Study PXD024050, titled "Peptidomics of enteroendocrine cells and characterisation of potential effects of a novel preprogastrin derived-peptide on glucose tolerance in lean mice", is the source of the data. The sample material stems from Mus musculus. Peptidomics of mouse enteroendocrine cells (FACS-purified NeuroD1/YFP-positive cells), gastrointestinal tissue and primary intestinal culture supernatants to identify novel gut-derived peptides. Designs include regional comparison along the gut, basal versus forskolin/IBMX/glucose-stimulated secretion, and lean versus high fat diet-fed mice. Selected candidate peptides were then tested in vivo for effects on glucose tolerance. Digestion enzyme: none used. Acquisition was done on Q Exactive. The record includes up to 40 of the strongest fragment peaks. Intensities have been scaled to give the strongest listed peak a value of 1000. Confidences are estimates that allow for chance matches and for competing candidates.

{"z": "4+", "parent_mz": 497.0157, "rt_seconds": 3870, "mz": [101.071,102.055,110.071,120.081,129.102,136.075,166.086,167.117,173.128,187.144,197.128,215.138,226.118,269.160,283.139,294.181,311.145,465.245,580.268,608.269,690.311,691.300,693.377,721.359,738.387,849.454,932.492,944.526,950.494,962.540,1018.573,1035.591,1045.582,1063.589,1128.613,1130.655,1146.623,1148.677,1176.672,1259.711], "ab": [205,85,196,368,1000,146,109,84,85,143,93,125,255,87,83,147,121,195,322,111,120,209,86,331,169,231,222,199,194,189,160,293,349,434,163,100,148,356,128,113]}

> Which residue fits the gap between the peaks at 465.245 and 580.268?
The peaks are 115.023 apart, matching aspartate (D) with residue mass 115.027.

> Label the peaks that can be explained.
Q immonium at 101.071, H immonium at 110.071, F immonium at 120.081, y(1) at 166.086, int LT-CO at 187.144, int LT-H2O at 197.128, int LT at 215.138, y(2) at 294.181, y(4) at 465.245, y(5) at 580.268, y(6)-H2O at 690.311, y(6)-NH3 at 691.300, b(7) at 721.359, b(8) at 849.454, b(9)-H2O at 944.526, b(9) at 962.540, a(10) at 1035.591, b(10)-H2O at 1045.582, b(10) at 1063.589, a(11) at 1148.677, b(11) at 1176.672, b(12)-H2O at 1259.711

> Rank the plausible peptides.
LGAHDNLKLTITQDGNKF - almost certain, 99%

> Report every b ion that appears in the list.
b7, b8, b9, b10 and b11.

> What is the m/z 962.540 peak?
That peak, m/z 962.540, is b(9): the first 9 residues (LGAHDNLKL), charge 1+.

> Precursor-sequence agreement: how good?
Theoretical m/z 497.0167; mass error -2.1 ppm.

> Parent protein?
Fatty acid-binding protein, intestinal (Fabp2, P55050), residues 31 to 48.